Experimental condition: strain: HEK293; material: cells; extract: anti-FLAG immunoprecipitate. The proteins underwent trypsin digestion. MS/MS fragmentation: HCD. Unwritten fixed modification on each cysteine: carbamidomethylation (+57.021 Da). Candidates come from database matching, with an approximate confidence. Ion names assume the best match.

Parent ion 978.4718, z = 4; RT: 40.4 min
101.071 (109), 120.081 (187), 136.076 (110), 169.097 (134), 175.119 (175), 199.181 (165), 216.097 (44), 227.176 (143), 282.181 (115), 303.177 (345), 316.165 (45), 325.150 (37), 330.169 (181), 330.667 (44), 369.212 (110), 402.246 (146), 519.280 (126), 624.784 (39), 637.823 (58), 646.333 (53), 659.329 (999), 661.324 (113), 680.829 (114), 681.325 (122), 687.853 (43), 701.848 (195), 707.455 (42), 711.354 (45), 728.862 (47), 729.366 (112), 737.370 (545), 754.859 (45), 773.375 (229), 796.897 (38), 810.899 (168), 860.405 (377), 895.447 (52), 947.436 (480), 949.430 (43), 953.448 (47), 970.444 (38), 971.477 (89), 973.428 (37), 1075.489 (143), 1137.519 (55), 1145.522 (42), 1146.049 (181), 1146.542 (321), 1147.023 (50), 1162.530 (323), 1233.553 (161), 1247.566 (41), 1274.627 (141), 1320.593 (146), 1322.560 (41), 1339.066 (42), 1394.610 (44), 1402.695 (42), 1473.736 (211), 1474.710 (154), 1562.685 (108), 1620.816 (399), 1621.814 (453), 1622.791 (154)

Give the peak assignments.
175.119	y1 +R
303.177	y2 +Q
402.246	y3 +V
659.329	y5 +PC
330.169	y5²⁺
773.375	y6 +N
860.405	y7 +S
947.436	y8 +S
1075.489	y9 +Q
1162.530	y10 +S
1233.553	y11 +A
1320.593	y12 +S
1562.685	y14 +NQ
1146.049	y22²⁺
227.176	b2 +LL
519.280	b4 +YE
1274.627	b10
637.823	b10²⁺
1402.695	b11 +Q
701.848	b11²⁺
1473.736	b12 +A
737.370	b12²⁺
1620.816	b13 +F
810.899	b13²⁺
1137.519	y22-NH3²⁺
728.862	b12-NH3²⁺
199.181	a2
169.097	int. PA
216.097	int. QS
282.181	int. PAL
316.165	int. AFP
369.212	int. PALS
101.071	imm(Q)
120.081	imm(F)
136.076	imm(Y)
1146.542	y22²⁺ iso1
1621.814	b13 iso1

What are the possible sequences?
LLYEIQNRDEQAFPALSSSSVNQSASQSSNPCVQR
How sure: 99%

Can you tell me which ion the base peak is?
The ion y5 accounts for m/z 659.329: the last 5 residues (PCVQR), charge 1+.

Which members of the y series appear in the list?
y1, y2, y3, y5, y6, y7, y8, y9, y10, y11, y12, y14 and y22.

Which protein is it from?
OTU domain-containing protein 4 (OTUD4, Q01804), residues 458 to 492.

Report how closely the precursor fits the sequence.
Against the calculated m/z of 978.4711, the error is +0.8 ppm.